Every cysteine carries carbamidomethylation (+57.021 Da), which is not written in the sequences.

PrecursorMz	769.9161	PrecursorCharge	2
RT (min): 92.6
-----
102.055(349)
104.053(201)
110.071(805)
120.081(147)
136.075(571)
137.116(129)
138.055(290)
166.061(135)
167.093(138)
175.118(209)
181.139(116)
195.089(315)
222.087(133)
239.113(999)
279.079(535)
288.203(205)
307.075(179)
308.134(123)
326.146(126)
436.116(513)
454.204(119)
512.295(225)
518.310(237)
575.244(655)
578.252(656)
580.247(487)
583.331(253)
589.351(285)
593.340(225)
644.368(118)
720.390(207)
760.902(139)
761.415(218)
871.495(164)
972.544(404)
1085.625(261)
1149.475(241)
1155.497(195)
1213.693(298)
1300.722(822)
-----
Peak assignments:
102.06: Imm-E
110.07: Imm-H
175.12: y(1)
239.11: b(2)
288.20: y(2)
308.13: b(3)-H2O
326.15: b(3)
454.20: b(4)
644.37: y(5)
760.90: precursor-H2O^2+
871.50: y(7)
972.54: y(8)
1085.63: y(9)
1213.69: y(10)
1300.72: y(11)
Best match: THSQLTQVINELR (confident, 99%)
Monoisotopic mass: 1537.8213 Da | Mass error: -2.3 ppm | Explained intensity: 41% | Bond coverage: 8 of 12 | Measured neutral mass: 1537.818 Da | Order not shown by the fragments: T1-H2, Q7-V8, I9-E11

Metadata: Species: Homo sapiens. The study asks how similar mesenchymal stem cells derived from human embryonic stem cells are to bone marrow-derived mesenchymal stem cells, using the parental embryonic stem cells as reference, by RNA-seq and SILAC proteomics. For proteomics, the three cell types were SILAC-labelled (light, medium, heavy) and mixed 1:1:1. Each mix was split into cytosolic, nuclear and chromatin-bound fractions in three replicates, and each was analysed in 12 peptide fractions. Sample conditions: material: cultured cells; method: SILAC triplex (light, medium, heavy), Q Exactive HCD DDA; mixed cell types: embryonic stem cells, embryonic stem cell-derived MSC, bone marrow-derived MSC; extract: nuclear protein fraction; fraction: 7. Protease for the digest: trypsin. The spectra were recorded with HCD fragmentation.